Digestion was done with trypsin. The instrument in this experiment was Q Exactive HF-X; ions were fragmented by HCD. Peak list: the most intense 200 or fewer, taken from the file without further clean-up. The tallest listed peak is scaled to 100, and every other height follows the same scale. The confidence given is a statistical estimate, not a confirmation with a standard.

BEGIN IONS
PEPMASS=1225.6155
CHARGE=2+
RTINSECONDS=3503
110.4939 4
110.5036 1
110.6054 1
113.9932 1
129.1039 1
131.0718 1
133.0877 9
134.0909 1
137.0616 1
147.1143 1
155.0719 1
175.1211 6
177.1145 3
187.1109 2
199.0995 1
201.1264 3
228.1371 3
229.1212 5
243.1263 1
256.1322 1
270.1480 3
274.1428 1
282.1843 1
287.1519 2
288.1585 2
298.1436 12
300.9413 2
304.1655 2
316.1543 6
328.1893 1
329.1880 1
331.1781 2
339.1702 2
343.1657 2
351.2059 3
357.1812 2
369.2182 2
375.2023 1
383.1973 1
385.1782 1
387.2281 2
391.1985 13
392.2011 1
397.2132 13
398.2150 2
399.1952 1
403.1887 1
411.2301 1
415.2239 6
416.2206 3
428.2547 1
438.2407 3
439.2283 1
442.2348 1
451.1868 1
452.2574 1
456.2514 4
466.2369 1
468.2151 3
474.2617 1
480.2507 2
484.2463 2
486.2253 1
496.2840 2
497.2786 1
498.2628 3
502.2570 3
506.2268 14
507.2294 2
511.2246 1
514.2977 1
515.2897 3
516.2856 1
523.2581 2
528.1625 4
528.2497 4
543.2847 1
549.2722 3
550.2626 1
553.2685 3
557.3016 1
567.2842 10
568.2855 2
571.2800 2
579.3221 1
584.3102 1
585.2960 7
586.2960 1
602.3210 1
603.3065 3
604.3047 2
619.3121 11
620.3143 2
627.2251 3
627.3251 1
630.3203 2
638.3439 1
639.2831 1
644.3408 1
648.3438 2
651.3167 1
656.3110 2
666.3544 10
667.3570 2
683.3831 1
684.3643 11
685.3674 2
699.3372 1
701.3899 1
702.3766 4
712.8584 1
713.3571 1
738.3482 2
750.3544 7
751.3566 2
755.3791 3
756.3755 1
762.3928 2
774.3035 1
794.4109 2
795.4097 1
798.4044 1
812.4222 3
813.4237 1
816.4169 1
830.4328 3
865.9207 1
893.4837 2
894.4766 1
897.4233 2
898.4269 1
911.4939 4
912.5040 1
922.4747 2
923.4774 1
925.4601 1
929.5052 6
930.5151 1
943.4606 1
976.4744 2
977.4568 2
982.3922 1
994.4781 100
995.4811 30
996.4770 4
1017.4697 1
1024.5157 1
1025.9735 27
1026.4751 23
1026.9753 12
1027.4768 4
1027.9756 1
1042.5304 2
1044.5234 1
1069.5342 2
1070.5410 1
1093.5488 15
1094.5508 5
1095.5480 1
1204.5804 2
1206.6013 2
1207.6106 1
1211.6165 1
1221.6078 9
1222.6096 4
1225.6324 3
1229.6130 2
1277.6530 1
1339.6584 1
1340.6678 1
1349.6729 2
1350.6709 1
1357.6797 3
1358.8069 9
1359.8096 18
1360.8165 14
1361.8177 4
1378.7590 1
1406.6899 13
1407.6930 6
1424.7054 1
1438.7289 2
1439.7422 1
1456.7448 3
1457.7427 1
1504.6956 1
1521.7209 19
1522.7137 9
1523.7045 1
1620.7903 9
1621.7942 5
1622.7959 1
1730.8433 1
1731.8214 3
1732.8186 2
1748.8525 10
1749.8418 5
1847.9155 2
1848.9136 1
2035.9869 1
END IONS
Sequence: DLSVSTVQVDGQQVPFMLDSER
Probability correct: 99%
Other contenders: none found
PTMs: none; Elemental formula: C104H168N28O38S; Precursor mass error: +15.1 ppm; Share of listed intensity explained: 61%; Cleavages seen: 20 of 21; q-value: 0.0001; Stretches of unproven order: D1-L2
Fragment matches: 175.1211 -> y1; 304.1655 -> y2; 391.1985 -> y3; 506.2268 -> y4; 619.3121 -> y5; 750.3544 -> y6; 897.4233 -> y7; 994.4781 -> y8; 1093.5488 -> y9; 1221.6078 -> y10; 1349.6729 -> y11; 1406.6899 -> y12; 1521.7209 -> y13; 1620.7903 -> y14; 1748.8525 -> y15; 1847.9155 -> y16; 2035.9869 -> y18; 229.1212 -> b2; 316.1543 -> b3; 415.2239 -> b4; 502.2570 -> b5; 603.3065 -> b6; 702.3766 -> b7; 830.4328 -> b8; 929.5052 -> b9; 1229.6130 -> b12; 1357.6797 -> b13; 1456.7448 -> b14; 976.4744 -> y8-H2O; 977.4568 -> y8-NH3; 1204.5804 -> y10-NH3; 1504.6956 -> y13-NH3; 1730.8433 -> y15-H2O; 1731.8214 -> y15-NH3; 865.9207 -> y15-H2O²⁺; 298.1436 -> b3-H2O; 397.2132 -> b4-H2O; 484.2463 -> b5-H2O; 585.2960 -> b6-H2O; 684.3643 -> b7-H2O; 812.4222 -> b8-H2O; 911.4939 -> b9-H2O; 1211.6165 -> b12-H2O; 1339.6584 -> b13-H2O; 1438.7289 -> b14-H2O; 201.1264 -> a2; 288.1585 -> a3; 387.2281 -> a4; 474.2617 -> a5; 187.1109 -> SV internal; 228.1371 -> VQ internal; 256.1322 -> SVS-H2O internal; 274.1428 -> SVS internal; 329.1880 -> TVQ internal; 343.1657 -> QVD internal; 416.2206 -> STVQ internal; 428.2547 -> TVQV internal; 442.2348 -> VQVD internal; 392.2011 -> y3 M+1; 398.2150 -> b4-H2O M+1; 507.2294 -> y4 M+1; 586.2960 -> b6-H2O M+1; 604.3047 -> b6 M+1; 620.3143 -> y5 M+1; 685.3674 -> b7-H2O M+1; 751.3566 -> y6 M+1; 813.4237 -> b8-H2O M+1; 898.4269 -> y7 M+1; 912.5040 -> b9-H2O M+1; 930.5151 -> b9 M+1; 995.4811 -> y8 M+1; 996.4770 -> y8 M+2; 1094.5508 -> y9 M+1; 1095.5480 -> y9 M+2; 1222.6096 -> y10 M+1; 1340.6678 -> b13-H2O M+1; 1350.6709 -> y11 M+1; 1407.6930 -> y12 M+1; 1439.7422 -> b14-H2O M+1; 1457.7427 -> b14 M+1; 1522.7137 -> y13 M+1; 1523.7045 -> y13 M+2; 1621.7942 -> y14 M+1; 1622.7959 -> y14 M+2; 1732.8186 -> y15-NH3 M+1; 1749.8418 -> y15 M+1; 1848.9136 -> y16 M+1